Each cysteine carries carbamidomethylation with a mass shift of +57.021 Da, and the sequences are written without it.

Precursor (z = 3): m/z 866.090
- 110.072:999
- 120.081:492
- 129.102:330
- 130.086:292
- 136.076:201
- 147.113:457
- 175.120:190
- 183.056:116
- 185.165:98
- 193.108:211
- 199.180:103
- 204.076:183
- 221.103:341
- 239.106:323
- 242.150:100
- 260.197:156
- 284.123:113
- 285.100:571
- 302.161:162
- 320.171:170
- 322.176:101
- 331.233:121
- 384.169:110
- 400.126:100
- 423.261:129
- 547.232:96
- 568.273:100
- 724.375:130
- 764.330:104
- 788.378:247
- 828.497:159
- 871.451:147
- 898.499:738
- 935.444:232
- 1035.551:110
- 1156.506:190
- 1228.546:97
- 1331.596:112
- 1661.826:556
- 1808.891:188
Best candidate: HM[Oxidation]VYAGIFPADQSQHPQLNDAIK
Confidence: 90%
Chemical formula: C115H174N32O35S; Calculated monoisotopic mass: 2595.2540 Da; Share of listed intensity explained: 75%; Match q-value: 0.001; Measured neutral mass: 2595.248 Da; Order not fixed by the main ion series: H1-M2, A5-I7, P9-Q14, P16-D20
Annotated peaks: 147.113 = y1, 260.197 = y2, 331.233 = y3, 898.499 = y8, 1035.551 = y9, 1661.826 = y15, 1808.891 = y16, 285.100 = b2, 384.169 = b3, 547.232 = b4, 788.378 = b7, 935.444 = b8, 129.102 = y1-H2O, 130.086 = y1-NH3, 221.103 = b2-CH4SO, 320.171 = b3-CH4SO, 724.375 = b7-CH4SO, 871.451 = b8-CH4SO, 242.150 = int(QL), 284.123 = int(PAD), 568.273 = int(PQLND), 110.072 = H immonium, 120.081 = F immonium, 136.076 = Y immonium

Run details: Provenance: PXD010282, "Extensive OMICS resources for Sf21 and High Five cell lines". The study's record names Spodoptera frugiperda and Trichoplusia ni. Experimental condition: strain: Sf21; material: cells; extract: tryptic peptides, high pH reversed-phase prefractionated; method: MaxQuant Andromeda peak list, HCD FTMS. Enzyme: trypsin. Fragment m/z values are singly charged equivalents where a charge could be assigned, and as recorded otherwise.